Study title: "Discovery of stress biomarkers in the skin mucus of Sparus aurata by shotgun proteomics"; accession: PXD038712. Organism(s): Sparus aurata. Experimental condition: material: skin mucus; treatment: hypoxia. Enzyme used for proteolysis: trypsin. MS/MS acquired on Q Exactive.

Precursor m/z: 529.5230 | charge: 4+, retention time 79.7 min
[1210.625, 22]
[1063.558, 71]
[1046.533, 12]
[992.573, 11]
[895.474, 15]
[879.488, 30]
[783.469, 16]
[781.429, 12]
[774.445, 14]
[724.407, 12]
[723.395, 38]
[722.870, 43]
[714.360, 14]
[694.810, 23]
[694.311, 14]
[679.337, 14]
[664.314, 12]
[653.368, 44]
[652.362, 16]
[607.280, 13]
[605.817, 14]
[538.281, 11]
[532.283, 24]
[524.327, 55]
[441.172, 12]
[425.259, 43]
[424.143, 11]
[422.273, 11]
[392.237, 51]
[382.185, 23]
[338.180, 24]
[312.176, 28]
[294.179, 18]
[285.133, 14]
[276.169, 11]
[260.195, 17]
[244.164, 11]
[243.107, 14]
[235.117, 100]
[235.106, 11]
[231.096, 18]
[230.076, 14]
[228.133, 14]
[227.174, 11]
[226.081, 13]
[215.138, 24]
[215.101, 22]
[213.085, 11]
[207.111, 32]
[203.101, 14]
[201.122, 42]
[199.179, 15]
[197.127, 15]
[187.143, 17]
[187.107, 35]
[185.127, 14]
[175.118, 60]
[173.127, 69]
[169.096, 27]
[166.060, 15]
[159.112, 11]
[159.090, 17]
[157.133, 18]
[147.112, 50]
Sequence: VDNQTIPHFPANQEVLHR
Chance of being right: 0.99
Chemical formula: C93H143N29O28; Theoretical neutral mass: 2114.0657 Da; Mass error: -1.3 ppm; Bond coverage: 11 of 17; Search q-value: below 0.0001; Organism: Sparus aurata; Order not fixed by the main ion series: V1-D2, N3-I6, P7-H8, P10-A11
Fragment annotation: [(175.12, "y1"), (187.11, "a2"), (215.10, "b2"), (312.18, "y2"), (382.19, "internal-PHF"), (425.26, "y3"), (524.33, "y4"), (532.28, "y9^2+"), (605.82, "y10^2+"), (653.37, "y5"), (664.31, "internal-PHFPAN"), (714.36, "y12-NH3^2+"), (722.87, "y12^2+"), (781.43, "y6"), (895.47, "y7"), (1046.53, "y9-NH3"), (1063.56, "y9"), (1210.63, "y10")]